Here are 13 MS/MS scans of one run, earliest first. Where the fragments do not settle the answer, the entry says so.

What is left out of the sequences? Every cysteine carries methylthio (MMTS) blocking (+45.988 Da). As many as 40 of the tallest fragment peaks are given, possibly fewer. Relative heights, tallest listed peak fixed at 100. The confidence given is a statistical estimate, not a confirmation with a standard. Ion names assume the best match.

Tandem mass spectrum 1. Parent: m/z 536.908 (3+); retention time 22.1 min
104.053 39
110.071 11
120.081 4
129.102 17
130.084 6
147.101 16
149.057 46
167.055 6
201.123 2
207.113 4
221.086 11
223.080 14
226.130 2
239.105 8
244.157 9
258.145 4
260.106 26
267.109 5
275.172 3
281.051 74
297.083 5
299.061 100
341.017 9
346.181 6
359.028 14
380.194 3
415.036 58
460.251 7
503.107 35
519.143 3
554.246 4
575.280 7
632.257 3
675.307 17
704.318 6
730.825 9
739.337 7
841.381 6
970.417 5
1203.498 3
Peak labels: y2 = 275.17 | y4 = 460.25 | y5 = 575.28 | y6 = 704.32 | y7 = 841.38 | y8 = 970.42 | y9++ = 554.25 | y11++ = 675.31 | y12++ = 739.34 | b2 = 260.11 | b10++ = 632.26 | y1-H2O = 129.10 | y1-NH3 = 130.08 | y2-NH3 = 258.15 | y12-NH3++ = 730.83 | internal LEH = 380.19 | Imm-M = 104.05 | Imm-H = 110.07
Sequence: MQLEHEHEN[Deamidated]NAQK (prob. 0.95)
Calculated mass: 1607.6998 Da
Bonds covered: 10 of 12

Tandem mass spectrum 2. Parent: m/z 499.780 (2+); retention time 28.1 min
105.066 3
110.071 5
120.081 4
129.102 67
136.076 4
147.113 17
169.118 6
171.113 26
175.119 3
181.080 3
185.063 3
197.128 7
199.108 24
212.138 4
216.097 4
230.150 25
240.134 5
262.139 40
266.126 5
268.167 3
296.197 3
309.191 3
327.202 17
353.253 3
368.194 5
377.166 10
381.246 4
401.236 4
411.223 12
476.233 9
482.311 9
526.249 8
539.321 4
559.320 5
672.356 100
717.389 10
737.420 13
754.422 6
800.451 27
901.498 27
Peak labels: y1 = 147.11 | y2 = 262.14 | y3 = 377.17 | y4 = 476.23 | y6 = 672.36 | y7 = 800.45 | y8 = 901.50 | b2 = 199.11 | b3 = 327.20 | b7 = 737.42 | y1-H2O = 129.10 | b3-H2O = 309.19 | a2 = 171.11 | internal PV = 197.13 | internal TK-H2O = 212.14 | internal TK = 230.15 | internal PVV = 296.20 | internal PVVD = 411.22 | internal PVVDD = 526.25
Sequence: PTKPVVDDK (prob. 0.99)
Calculated mass: 997.5444 Da
Bonds covered: 7 of 8

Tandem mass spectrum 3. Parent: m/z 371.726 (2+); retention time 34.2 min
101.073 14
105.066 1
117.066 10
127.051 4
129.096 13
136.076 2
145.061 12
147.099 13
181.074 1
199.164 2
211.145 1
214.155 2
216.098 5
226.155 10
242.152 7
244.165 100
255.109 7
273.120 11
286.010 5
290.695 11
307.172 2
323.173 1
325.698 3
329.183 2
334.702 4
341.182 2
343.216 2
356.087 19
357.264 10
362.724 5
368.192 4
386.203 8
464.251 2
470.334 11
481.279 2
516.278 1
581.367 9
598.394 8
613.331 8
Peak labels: y2 = 244.17 | y4 = 470.33 | y5 = 598.39 | y6++ = 343.22 | b2 = 145.06 | b3 = 273.12 | b4 = 386.20 | y2-H2O = 226.16 | y5-NH3 = 581.37 | y6-NH3++ = 334.70 | b2-H2O = 127.05 | b3-H2O = 255.11 | b4-H2O = 368.19 | b5-H2O = 481.28 | a2 = 117.07 | p-H2O++ = 362.72 | internal IP = 211.15 | internal QL-CO = 214.16 | internal SQ = 216.10 | internal QL = 242.15 | internal SQL = 329.18
Sequence: GSQLIPK (prob. 0.98)
Calculated mass: 741.4385 Da
Bonds covered: 5 of 6

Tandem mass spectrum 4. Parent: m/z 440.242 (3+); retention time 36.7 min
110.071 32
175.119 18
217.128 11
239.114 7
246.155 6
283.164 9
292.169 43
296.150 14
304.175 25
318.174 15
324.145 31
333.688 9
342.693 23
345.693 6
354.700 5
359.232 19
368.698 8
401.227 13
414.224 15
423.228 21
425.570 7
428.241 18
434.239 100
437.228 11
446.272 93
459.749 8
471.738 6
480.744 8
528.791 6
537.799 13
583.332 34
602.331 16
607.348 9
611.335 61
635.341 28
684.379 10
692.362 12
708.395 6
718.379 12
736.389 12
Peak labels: y1 = 175.12 | y2 = 246.16 | y4 = 446.27 | y5 = 583.33 | y5++ = 292.17 | y6 = 684.38 | y6++ = 342.69 | y8++ = 459.75 | y9++ = 537.80 | y10++ = 611.34 | b3 = 401.23 | b5 = 635.34 | b5++ = 318.17 | b6 = 736.39 | b6++ = 368.70 | b7++ = 437.23 | b8++ = 480.74 | y5-H2O++ = 283.16 | y6-H2O++ = 333.69 | y9-H2O++ = 528.79 | y10-H2O++ = 602.33 | b6-H2O = 718.38 | b8-H2O++ = 471.74 | a5 = 607.35 | a6 = 708.40 | p-H2O+++ = 434.24 | internal HT = 239.11 | internal FR = 304.18 | Imm-H = 110.07
Sequence: PFRPHTHSIAR (prob. 0.99)
Calculated mass: 1317.7054 Da
Bonds covered: 9 of 10

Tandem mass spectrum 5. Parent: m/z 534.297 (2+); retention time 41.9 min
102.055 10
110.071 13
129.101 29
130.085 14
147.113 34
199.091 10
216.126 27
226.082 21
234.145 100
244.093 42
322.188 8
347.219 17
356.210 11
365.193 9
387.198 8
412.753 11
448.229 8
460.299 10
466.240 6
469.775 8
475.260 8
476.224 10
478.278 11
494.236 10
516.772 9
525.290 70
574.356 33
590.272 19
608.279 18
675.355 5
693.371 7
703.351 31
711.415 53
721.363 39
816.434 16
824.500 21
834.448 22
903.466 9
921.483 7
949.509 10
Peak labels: none
Sequence: unassigned

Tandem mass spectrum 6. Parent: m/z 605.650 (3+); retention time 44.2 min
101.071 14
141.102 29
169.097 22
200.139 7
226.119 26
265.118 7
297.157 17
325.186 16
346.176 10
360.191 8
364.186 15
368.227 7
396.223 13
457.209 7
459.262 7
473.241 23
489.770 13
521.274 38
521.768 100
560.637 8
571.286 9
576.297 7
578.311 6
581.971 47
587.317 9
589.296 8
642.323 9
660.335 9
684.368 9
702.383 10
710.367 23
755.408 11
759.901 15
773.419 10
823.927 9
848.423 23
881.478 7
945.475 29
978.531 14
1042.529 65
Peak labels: y7 = 848.42 | y8 = 945.48 | y8++ = 473.24 | y9 = 1042.53 | y9++ = 521.77 | y10++ = 578.31 | y12++ = 710.37 | y13++ = 759.90 | y14++ = 823.93 | y15+++ = 581.97 | b2 = 169.10 | b3 = 297.16 | b4 = 396.22 | b6 = 660.34 | b7 = 773.42 | y2-H2O = 200.14 | y8-CH4SO = 881.48 | y9-CH4SO = 978.53 | y9-CH4SO++ = 489.77 | b6-H2O = 642.32 | b7-H2O = 755.41 | a2 = 141.10 | internal PQ = 226.12 | internal YT = 265.12 | internal PQV = 325.19 | internal VYT-H2O = 346.18 | internal VYT = 364.19 | internal PQVYTI = 702.38 | Imm-Q = 101.07
Sequence: APQVYTIPPPKEQ[Deamidated]M[Oxidation]AK (prob. 0.80)

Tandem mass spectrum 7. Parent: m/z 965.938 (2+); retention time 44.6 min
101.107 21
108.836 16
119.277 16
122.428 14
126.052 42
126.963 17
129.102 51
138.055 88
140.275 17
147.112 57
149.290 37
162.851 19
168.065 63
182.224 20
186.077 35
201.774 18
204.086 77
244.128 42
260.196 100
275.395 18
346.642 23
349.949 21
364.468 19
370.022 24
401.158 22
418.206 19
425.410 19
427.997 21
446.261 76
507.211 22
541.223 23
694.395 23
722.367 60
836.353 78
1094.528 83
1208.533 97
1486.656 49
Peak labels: y1 = 147.11 | y2 = 260.20 | y4 = 446.26 | y6 = 722.37 | y9 = 1094.53 | y12 = 1486.66 | b2 = 244.13 | b7 = 836.35 | y1-H2O = 129.10 | b5-NH3 = 541.22 | a1 = 101.11
Sequence: KDEANYDKEDFEGELK with an M+1 precursor (prob. 0.90)
Calculated mass: 1928.8640 Da
Bonds covered: 7 of 15

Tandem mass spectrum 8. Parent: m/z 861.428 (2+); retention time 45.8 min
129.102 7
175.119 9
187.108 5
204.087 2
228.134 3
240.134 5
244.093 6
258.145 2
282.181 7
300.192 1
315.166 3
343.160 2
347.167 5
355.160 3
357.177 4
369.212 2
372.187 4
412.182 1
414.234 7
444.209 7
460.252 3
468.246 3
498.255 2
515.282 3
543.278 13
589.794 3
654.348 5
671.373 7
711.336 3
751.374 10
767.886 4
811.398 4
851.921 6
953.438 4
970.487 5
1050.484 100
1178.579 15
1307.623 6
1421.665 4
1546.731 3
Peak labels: y1 = 175.12 | y3 = 347.17 | y4 = 460.25 | y6 = 751.37 | y8 = 953.44 | y9 = 1050.48 | y10 = 1178.58 | y10++ = 589.79 | y11 = 1307.62 | y12 = 1421.67 | y12++ = 711.34 | y13++ = 767.89 | y14++ = 811.40 | b2 = 187.11 | b3 = 300.19 | b4 = 414.23 | b5 = 543.28 | b6 = 671.37 | b9 = 970.49 | b14 = 1546.73 | b3-H2O = 282.18 | b6-NH3 = 654.35 | a5 = 515.28 | p-H2O++ = 851.92 | internal LN = 228.13 | internal EK-H2O = 240.13 | internal NE = 244.09 | internal EK = 258.15 | internal SLN = 315.17 | internal LNE = 357.18 | internal NEK = 372.19 | internal SLNE = 444.21
Sequence: VSLNEKPSDQYLGDR with an M+1 precursor (prob. 0.99)
Calculated mass: 1719.8428 Da
Bonds covered: 11 of 14

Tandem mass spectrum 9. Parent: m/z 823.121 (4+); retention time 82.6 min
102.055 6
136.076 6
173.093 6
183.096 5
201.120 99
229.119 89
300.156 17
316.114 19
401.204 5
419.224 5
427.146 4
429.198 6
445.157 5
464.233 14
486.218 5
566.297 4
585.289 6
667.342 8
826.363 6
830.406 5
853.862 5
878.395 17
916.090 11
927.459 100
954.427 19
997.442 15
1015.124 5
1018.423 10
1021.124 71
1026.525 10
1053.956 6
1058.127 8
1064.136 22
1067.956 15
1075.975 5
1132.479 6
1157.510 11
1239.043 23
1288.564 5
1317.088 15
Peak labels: y2++ = 183.10 | y18++ = 1075.98 | y19++ = 1157.51 | y20++ = 1239.04 | y20+++ = 826.36 | y21++ = 1288.56 | y22++ = 1317.09 | y22+++ = 878.40 | y23+++ = 916.09 | y24+++ = 954.43 | y25+++ = 997.44 | y26+++ = 1021.12 | y27+++ = 1064.14 | b2 = 229.12 | b3 = 300.16 | b4 = 429.20 | y7-H2O = 830.41 | a2 = 201.12 | a4 = 401.20 | internal AED = 316.11 | internal EAED = 445.16 | Imm-E = 102.06 | Imm-Y = 136.08
Sequence: VEAEDLGVYYCWQGTHFPGRSVEAPSW[Dioxidation]K (prob. 0.20); alternatively VEAEDLGVYYCW[Dioxidation]QGTHFPGRSVEAPSWK (prob. 0.15)

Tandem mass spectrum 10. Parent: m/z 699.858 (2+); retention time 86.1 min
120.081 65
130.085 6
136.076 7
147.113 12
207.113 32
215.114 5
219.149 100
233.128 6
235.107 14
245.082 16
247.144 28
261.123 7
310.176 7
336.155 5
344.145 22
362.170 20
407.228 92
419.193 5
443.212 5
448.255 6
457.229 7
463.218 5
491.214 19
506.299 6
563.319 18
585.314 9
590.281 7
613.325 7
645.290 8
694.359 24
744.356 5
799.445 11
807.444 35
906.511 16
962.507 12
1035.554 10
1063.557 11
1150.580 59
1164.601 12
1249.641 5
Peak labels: y1 = 147.11 | y2 = 310.18 | y3 = 407.23 | y4 = 506.30 | y5 = 563.32 | y6 = 694.36 | y7 = 807.44 | y8 = 906.51 | y9 = 1035.55 | y10 = 1150.58 | y11 = 1249.64 | b2 = 247.14 | b3 = 362.17 | b4 = 491.21 | b5 = 590.28 | y1-NH3 = 130.09 | a2 = 219.15 | a4 = 463.22 | internal PY-CO = 233.13 | internal PY = 261.12 | internal VDE = 344.15 | internal VDEV = 443.21 | internal DEVI = 457.23 | Imm-F = 120.08 | Imm-Y = 136.08
Sequence: FVDEVIMGVPYK with an M+2 precursor (prob. 0.90)
Calculated mass: 1395.7108 Da
Bonds covered: 11 of 11

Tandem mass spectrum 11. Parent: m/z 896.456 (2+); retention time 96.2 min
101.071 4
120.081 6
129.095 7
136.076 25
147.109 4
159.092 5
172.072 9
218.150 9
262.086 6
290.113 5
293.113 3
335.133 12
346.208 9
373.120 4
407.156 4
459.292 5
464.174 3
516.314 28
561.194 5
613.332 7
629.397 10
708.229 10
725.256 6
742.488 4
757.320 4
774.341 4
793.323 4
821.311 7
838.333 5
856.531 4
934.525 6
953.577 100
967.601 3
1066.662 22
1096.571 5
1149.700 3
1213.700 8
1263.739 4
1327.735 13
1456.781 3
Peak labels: y2 = 218.15 | y3 = 346.21 | y4 = 459.29 | y5 = 516.31 | y6 = 629.40 | y7 = 742.49 | y8 = 856.53 | y9 = 953.58 | y10 = 1066.66 | y11 = 1213.70 | y12 = 1327.74 | y13 = 1456.78 | b2 = 172.07 | b3 = 335.13 | b4 = 464.17 | b6 = 725.26 | b7 = 838.33 | y11-CH4SO = 1149.70 | y12-CH4SO = 1263.74 | b5-NH3 = 561.19 | b6-NH3 = 708.23 | b7-CH4SO = 774.34 | b7-NH3 = 821.31 | internal NM[Oxidation] = 262.09 | internal YE = 293.11 | internal NYE = 407.16 | Imm-Q = 101.07 | Imm-Y = 136.08
Sequence: GNYENM[Oxidation]LPNLLGLQAK with an M+1 precursor (prob. 0.50); alternatively GNYENM[Oxidation]LPNLLGIQAK with an M+1 precursor (prob. 0.50)

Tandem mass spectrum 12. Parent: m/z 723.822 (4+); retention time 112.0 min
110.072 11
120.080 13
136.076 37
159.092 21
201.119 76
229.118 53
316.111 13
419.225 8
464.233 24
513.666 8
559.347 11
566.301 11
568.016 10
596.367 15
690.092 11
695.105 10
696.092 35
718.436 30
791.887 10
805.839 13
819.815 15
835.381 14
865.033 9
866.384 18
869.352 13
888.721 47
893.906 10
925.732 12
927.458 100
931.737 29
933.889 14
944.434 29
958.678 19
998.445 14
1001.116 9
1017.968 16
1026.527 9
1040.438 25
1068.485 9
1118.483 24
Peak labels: y5 = 419.23 | y9 = 927.46 | y9++ = 464.23 | y10 = 1026.53 | y15++ = 791.89 | y16++ = 866.38 | y24+++ = 888.72 | y25+++ = 931.74 | b2 = 229.12 | b8 = 835.38 | b9 = 998.45 | Imm-H = 110.07 | Imm-F = 120.08 | Imm-Y = 136.08
Sequence: VEAEDLGVYYCFQGSHVPYTFGGGTK plus a sodium ion in place of a proton (+21.982 Da), site not determined (prob. 0.40)

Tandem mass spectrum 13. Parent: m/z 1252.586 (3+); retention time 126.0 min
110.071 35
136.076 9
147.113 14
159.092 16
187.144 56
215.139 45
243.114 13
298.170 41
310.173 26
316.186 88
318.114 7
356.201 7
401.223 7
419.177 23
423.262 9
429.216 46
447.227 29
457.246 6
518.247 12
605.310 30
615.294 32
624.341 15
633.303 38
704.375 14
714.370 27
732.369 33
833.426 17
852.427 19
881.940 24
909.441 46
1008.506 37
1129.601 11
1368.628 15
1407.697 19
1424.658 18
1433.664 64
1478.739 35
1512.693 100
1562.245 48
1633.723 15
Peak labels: y1 = 147.11 | y2 = 310.17 | y3 = 423.26 | y26++ = 1433.66 | y28++ = 1512.69 | y29++ = 1562.25 | b2 = 215.14 | b3 = 316.19 | b4 = 447.23 | b5 = 633.30 | b6 = 732.37 | y26-H2O++ = 1424.66 | b3-H2O = 298.17 | b4-H2O = 429.22 | b5-H2O = 615.29 | b6-H2O = 714.37 | a2 = 187.14 | a5 = 605.31 | a6 = 704.38 | internal TMW = 419.18 | internal TMWV = 518.25 | Imm-H = 110.07 | Imm-Y = 136.08 | Imm-W = 159.09
Sequence: TLTMWVGTPEGGILHFPTYTYENMVGGGNANLYK plus an aluminium ion in place of three protons (+23.958 Da), site not determined (prob. 0.40)

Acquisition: Protein digestion was performed with trypsin. Note that the instrument was LTQ Orbitrap Elite.